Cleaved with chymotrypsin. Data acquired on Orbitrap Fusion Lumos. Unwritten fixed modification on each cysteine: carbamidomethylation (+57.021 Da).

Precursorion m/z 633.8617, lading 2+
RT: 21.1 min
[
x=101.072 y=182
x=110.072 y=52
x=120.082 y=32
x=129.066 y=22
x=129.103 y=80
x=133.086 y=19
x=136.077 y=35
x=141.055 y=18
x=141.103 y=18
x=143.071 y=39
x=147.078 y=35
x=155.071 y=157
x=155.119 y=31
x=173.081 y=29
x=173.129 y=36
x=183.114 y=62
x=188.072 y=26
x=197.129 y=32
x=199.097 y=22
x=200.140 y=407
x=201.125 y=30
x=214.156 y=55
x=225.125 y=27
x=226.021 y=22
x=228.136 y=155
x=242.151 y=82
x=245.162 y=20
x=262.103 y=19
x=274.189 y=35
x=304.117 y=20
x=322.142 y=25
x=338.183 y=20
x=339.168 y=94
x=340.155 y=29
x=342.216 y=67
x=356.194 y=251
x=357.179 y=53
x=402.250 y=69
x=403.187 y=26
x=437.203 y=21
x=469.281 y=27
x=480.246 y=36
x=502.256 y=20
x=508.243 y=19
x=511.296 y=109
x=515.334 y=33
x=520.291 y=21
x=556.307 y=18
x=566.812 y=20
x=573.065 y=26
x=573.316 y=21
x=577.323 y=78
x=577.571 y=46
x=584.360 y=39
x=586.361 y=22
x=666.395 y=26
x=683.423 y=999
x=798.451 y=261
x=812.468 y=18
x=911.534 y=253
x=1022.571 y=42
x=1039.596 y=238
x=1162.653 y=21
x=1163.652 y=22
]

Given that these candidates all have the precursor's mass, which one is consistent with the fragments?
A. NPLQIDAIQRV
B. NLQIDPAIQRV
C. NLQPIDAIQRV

B; NLQIDPAIQRV. b and y ions matched to peaks: 4 for A, 11 for B and 9 for C.

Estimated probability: 0.99
Ion assignments: 101.072 (immonium Q), 200.140 (a2), 214.156 (internal LQ-CO), 228.136 (b2), 242.151 (internal LQ), 274.189 (y2), 338.183 (b3-H2O), 339.168 (b3-NH3), 342.216 (y6²⁺), 356.194 (b3), 357.179 (internal QID), 402.250 (y3), 469.281 (b4), 511.296 (y9-H2O²⁺), 515.334 (y4), 566.812 (b10-NH3²⁺), 666.395 (y6-NH3), 683.423 (y6), 798.451 (y7), 911.534 (y8), 1022.571 (y9-NH3), 1039.596 (y9)